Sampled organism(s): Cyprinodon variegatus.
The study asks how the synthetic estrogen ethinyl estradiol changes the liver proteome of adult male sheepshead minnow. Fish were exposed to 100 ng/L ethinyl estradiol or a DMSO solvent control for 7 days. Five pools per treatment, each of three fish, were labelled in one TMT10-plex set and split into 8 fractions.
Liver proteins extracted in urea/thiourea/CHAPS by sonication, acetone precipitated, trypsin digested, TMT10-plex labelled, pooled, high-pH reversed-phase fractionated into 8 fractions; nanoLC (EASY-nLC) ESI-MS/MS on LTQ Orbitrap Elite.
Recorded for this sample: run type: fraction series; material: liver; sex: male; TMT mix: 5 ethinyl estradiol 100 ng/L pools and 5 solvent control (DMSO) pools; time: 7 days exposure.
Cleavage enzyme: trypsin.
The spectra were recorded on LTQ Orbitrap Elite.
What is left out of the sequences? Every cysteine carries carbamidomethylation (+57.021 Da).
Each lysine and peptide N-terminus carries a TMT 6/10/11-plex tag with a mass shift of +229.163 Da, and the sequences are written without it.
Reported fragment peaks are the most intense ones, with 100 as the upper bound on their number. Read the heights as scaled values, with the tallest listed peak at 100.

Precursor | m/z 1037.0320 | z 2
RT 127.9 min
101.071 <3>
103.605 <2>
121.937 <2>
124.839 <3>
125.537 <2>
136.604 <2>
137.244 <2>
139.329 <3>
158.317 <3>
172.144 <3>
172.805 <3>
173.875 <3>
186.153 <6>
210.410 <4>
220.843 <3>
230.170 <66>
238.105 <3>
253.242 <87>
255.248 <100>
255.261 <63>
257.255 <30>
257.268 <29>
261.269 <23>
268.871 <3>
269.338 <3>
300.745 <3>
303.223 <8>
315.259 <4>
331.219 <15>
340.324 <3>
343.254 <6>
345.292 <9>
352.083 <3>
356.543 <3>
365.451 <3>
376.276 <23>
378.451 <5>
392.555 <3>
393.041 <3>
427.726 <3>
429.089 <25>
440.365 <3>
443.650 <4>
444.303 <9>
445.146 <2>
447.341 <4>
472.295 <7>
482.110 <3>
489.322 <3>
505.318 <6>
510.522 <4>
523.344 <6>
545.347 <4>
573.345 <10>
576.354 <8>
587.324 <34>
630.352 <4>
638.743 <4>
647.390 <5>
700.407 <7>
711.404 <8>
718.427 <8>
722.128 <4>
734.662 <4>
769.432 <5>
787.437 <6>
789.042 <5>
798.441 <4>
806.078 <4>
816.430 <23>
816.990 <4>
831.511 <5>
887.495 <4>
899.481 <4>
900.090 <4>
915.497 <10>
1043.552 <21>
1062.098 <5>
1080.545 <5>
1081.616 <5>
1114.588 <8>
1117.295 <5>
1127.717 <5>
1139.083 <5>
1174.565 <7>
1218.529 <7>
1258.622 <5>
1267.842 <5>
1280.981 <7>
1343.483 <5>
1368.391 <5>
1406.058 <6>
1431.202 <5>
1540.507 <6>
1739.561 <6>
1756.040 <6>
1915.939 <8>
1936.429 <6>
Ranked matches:
* TLEQDVSGDTSGMFK (highly likely)
Modifications: only the fixed ones; Theoretical neutral mass: 2072.0502 Da; Bond coverage: 10 of 14; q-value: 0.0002; Observed mass: 2072.049 Da
Fragment ions:
101.071: immonium Q
230.170: intact tag
303.223: a1
331.219: b1
376.276: y1
444.303: b2
523.344: y2
545.347: a3
573.345: b3
711.404: y4
798.441: y5
816.430: b5
899.481: y6
915.497: b6
Likely also present: IEDLSQQAQLAAAEK (2+, m/z 1037.09): b2 472.295, y2 505.318, y3 576.354, b3 587.324, y4 647.390, b4 700.407, y5 718.427, b5 787.437, y6 831.511, b7 1043.552, b8 1114.588